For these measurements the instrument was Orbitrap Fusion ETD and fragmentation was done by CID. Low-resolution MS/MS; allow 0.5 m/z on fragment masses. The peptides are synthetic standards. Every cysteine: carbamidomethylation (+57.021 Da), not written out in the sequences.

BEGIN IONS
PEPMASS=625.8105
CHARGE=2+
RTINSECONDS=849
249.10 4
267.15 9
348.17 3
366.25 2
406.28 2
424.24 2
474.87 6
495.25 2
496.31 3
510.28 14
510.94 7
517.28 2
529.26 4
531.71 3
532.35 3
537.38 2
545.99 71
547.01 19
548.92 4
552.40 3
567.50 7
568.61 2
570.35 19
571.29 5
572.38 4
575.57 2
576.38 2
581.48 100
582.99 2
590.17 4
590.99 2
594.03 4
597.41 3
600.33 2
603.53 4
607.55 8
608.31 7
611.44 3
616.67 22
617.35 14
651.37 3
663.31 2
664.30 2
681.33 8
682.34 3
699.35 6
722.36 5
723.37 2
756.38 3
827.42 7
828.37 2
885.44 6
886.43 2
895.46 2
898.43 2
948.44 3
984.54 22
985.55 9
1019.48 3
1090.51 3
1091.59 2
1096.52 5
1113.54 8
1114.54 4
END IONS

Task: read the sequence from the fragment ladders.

The 2+ precursor at m/z 625.8105 corresponds to a neutral mass of 1249.606 Da.

In the y series, reading runs from the C-terminus and begins at water plus a proton (19.018):
y? 529.26: +510.24 = a stretch that the mass alone does not identify
y? 756.38: +227.12 = possibly A + R, or K/Q + V, or L/I + N
y? 885.44: +129.06 = E
y? 984.54: +99.10 = V
y? 1113.54: +129.00 = E
Remaining mass between the last y ion and MH+: 137.07 = H

The b series goes from the N-terminus, and its starting value is a proton (1.007):
b2 267.15: +266.14 = possibly E + H
b3 366.25: +99.10 = V
b4 495.25: +129.00 = E
b5 651.37: +156.12 = R
b6 722.36: +70.99 = A
b8 948.44: +226.08 = possibly E + P, or L/I + L/I
b9 1019.48: +71.04 = A
b10 1090.51: +71.03 = A
Going from the last b ion to the whole peptide (MH+ minus water): 142.09 = maybe A + A

The steps fix HEVERA<gap 226.08>AA<gap 142.09>, where a mass stands for residues that they leave open.

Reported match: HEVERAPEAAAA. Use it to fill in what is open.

226.08: PE, 226.095 by calculation
142.09: AA, 142.074 by calculation
Whole peptide: calculated 1249.605 Da, measured 1249.606.

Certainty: secure
Explained peaks:
| m/z | ion |
|---|---|
| 249.10 | b2-H2O+ |
| 267.15 | b2+ |
| 348.17 | b3-H2O+ |
| 366.25 | b3+ |
| 495.25 | b4+ |
| 510.28 | b9++ |
| 529.26 | y6+ |
| 545.99 | b10++ |
| 581.48 | b11++ |
| 616.67 | prec-H2O++ |
| 651.37 | b5+ |
| 722.36 | b6+ |
| 723.37 | b6+ M+1 |
| 756.38 | y8+ |
| 885.44 | y9+ |
| 886.43 | y9+ M+1 |
| 948.44 | b8+ |
| 984.54 | y10+ |
| 985.55 | y10+ M+1 |
| 1019.48 | b9+ |
| 1090.51 | b10+ |
| 1091.59 | b10+ M+1 |
| 1096.52 | y11-NH3+ |
| 1113.54 | y11+ |
| 1114.54 | y11+ M+1 |